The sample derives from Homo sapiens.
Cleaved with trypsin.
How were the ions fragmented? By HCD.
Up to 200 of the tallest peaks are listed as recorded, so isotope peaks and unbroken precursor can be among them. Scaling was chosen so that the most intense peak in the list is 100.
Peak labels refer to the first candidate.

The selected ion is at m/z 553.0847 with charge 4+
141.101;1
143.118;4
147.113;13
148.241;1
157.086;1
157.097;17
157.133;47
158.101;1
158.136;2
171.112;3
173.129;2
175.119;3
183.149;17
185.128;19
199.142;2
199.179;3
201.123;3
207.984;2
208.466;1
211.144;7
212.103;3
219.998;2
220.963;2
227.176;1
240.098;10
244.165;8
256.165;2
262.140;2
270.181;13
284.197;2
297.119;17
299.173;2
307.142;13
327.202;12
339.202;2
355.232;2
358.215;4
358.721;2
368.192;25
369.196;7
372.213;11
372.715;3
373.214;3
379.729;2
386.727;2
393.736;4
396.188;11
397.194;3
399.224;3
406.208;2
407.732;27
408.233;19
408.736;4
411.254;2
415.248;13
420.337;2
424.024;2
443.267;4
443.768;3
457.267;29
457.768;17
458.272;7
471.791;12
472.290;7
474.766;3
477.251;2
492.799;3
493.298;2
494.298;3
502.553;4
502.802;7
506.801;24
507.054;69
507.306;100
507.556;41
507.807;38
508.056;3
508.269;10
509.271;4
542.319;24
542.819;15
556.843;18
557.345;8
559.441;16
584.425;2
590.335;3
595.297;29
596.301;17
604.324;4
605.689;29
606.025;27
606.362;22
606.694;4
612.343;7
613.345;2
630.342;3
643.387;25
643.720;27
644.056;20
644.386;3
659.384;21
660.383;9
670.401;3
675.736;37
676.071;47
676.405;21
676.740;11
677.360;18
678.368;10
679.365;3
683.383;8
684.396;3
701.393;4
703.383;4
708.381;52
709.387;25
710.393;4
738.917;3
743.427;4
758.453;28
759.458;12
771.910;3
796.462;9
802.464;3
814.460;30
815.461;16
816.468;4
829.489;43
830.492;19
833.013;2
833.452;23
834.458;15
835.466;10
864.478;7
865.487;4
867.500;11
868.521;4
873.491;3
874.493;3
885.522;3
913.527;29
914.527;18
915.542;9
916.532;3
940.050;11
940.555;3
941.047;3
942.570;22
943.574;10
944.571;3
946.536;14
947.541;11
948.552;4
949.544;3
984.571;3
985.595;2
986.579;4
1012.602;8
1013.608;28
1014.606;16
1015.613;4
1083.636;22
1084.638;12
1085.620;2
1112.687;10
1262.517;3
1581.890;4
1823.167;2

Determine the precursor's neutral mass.
Multiplying (m/z − 1.00728) by 4 gives a neutral mass of 2208.310 Da.

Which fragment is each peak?
147.113: y1+; 262.140: y2+; 659.384: y6+; 758.453: y7+; 379.729: y7++; 829.489: y8+; 415.248: y8++; 942.570: y9+; 471.791: y9++; 1013.608: y10+; 507.306: y10++; 1112.687: y11+; 556.843: y11++; 605.689: y17+++; 643.387: y18+++; 675.736: y19+++; 507.054: y19++++; 185.128: b2+; 157.133: a2+; 256.165: internal ALA; 270.181: internal AVV; 284.197: internal VAL; 299.173: internal QAV; 355.232: internal VALA; 158.136: a2+ iso1; 472.290: y9++ iso1; 507.807: y10++ iso1; 557.345: y11++ iso1; 606.025: y17+++ iso1; 606.362: y17+++ iso2; 606.694: y17+++ iso3; 643.720: y18+++ iso1; 644.056: y18+++ iso2; 644.386: y18+++ iso3; 660.383: y6+ iso1; 676.071: y19+++ iso1; 676.405: y19+++ iso2; 676.740: y19+++ iso3; 759.458: y7+ iso1; 830.492: y8+ iso1; 943.574: y9+ iso1; 944.571: y9+ iso2; 1014.606: y10+ iso1; 1015.613: y10+ iso2

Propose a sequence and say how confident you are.
1. ALPLTRFQAVVALAVGRLADK [confident, 99%]